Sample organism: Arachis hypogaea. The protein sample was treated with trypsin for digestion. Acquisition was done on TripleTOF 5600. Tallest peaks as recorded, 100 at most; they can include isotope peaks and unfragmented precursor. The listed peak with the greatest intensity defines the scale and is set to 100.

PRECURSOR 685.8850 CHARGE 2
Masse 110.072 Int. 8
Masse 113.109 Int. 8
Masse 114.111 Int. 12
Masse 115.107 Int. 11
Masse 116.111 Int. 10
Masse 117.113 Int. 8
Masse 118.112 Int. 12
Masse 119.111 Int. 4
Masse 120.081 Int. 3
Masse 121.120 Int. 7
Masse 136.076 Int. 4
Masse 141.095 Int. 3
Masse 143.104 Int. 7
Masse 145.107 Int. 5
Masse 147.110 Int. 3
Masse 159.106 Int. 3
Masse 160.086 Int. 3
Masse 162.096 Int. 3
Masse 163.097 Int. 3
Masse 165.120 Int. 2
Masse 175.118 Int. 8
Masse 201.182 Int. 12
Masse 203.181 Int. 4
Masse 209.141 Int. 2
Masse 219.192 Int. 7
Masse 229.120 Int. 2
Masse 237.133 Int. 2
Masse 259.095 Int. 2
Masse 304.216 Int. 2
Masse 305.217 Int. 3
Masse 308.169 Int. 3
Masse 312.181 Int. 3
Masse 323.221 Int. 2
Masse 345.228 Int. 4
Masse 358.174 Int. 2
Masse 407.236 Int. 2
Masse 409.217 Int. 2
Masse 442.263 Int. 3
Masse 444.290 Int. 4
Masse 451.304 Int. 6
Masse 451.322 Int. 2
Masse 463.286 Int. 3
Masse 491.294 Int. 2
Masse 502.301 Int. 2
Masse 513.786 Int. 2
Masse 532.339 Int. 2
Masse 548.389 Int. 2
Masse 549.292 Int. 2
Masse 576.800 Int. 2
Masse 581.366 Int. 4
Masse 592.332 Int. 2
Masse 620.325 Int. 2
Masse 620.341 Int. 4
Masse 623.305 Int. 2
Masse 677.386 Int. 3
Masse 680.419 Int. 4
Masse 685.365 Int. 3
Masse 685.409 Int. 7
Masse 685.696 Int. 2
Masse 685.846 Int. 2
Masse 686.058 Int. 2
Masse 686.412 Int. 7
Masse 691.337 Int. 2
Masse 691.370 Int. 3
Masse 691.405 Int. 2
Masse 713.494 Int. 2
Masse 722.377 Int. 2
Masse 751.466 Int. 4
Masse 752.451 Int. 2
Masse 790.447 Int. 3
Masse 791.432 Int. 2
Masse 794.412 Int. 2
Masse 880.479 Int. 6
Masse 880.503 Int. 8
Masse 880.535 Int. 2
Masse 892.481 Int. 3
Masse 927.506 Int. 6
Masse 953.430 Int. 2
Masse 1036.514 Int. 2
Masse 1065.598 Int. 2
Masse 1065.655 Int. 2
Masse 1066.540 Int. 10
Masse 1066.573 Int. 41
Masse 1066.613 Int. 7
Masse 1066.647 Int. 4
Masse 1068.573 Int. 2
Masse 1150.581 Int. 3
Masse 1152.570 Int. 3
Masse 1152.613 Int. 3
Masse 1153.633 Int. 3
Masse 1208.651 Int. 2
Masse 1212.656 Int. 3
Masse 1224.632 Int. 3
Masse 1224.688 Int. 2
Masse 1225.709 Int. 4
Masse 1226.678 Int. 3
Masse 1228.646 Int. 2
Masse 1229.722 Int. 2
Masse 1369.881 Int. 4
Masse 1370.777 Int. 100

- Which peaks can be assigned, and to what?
  110.072	imm. H
113.109	reporter
114.111	reporter
115.107	reporter
116.111	reporter
117.113	reporter
118.112	reporter
119.111	reporter
121.120	reporter
175.118	y1+
345.228	y3+
444.290	y4+
491.294	b1+
513.786	b6++
592.332	a2+
620.341	b2+
677.386	prec-NH3++
680.419	y6+
691.370	b3+
751.466	y7+
790.447	b4+
880.503	y8+
927.506	b5+

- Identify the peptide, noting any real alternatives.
  (itraq8)-WEAVHVAVR
Match confidence: secure, 99%

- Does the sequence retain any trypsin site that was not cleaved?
  Zero missed sites.

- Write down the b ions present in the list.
  b1, b2, b3, b4, b5 and b6.